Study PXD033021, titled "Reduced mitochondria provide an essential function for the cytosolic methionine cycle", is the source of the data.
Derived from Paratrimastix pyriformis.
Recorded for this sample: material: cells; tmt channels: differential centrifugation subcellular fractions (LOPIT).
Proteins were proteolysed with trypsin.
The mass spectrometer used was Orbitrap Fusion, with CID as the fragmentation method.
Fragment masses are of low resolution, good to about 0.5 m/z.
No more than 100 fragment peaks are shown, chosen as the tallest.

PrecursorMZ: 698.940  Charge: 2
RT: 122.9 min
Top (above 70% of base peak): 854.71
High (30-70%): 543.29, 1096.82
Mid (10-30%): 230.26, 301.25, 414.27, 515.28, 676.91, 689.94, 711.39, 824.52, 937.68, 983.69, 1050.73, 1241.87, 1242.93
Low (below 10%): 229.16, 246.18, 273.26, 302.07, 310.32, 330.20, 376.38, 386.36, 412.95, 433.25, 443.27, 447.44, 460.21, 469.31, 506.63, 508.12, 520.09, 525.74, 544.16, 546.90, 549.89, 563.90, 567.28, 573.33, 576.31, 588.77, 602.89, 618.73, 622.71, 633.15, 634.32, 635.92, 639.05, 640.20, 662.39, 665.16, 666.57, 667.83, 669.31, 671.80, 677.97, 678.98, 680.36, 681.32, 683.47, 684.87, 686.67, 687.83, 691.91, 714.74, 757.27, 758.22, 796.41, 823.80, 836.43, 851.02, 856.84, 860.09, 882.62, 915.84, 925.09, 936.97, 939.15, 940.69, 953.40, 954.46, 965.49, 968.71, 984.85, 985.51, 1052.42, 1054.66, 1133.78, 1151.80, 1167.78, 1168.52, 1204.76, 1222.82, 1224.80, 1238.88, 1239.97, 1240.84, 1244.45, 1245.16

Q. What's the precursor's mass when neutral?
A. Using (m/z − 1.00728) × 2, the mass is 1395.865 Da.

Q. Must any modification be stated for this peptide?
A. Yep: a TMT 6/10/11-plex tag on the N-terminus.

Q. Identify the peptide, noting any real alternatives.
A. (+229.16)-ALEPALLLTAR
ID confidence: very high

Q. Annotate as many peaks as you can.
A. 460.21 -> y4+ | 573.33 -> y5+ | 854.71 -> y8+ | 983.69 -> y9+ | 1096.82 -> y10+ | 301.25 -> b1+ | 414.27 -> b2+ | 543.29 -> b3+ | 711.39 -> b5+ | 824.52 -> b6+ | 937.68 -> b7+ | 1050.73 -> b8+ | 1151.80 -> b9+ | 1222.82 -> b10+ | 330.20 -> y3-NH3+ | 443.27 -> y4-NH3+ | 1133.78 -> b9-H2O+ | 1204.76 -> b10-H2O+ | 273.26 -> a1+ | 386.36 -> a2+ | 515.28 -> a3+ | 683.47 -> a5+ | 689.94 -> precursor-H2O++ | 544.16 -> b3+ isotope | 984.85 -> y9+ isotope

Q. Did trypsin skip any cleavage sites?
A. None.

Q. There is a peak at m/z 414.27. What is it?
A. For m/z 414.27, the assignment is b2+: the first 2 residues (AL), charge 1+.

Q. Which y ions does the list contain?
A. y4, y5, y8, y9 and y10.

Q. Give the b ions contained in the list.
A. b1, b2, b3, b5, b6, b7, b8, b9 and b10.